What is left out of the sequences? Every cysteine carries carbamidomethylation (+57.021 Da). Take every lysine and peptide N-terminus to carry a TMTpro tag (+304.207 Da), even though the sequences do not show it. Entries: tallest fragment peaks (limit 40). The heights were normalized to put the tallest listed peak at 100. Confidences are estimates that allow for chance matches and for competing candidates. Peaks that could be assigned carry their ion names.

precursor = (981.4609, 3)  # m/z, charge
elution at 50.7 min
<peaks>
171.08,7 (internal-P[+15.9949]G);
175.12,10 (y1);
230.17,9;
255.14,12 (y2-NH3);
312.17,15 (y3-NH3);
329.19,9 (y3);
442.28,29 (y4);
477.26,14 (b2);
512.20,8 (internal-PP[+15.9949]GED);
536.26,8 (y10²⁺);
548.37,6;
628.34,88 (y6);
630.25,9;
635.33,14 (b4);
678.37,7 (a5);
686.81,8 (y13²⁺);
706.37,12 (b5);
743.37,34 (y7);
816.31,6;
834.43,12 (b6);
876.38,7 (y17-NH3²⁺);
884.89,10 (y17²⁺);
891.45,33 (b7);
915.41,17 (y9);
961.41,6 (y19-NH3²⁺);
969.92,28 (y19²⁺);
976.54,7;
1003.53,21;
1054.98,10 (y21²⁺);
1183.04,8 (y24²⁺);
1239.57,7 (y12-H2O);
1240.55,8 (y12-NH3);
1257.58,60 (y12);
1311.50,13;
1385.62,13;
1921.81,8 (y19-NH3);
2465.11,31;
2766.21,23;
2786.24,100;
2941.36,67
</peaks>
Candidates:
* GDTGAQGLP[+15.9949]GPP[+15.9949]GEDGERGDDGEIGPR 0.70

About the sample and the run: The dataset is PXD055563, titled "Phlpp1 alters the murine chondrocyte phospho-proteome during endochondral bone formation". Source organism: Mus musculus. Sample conditions: material: chondrocytes; extract: total protein (unenriched); fraction: 05. Digestion: trypsin. Instrument used: Orbitrap Fusion Lumos.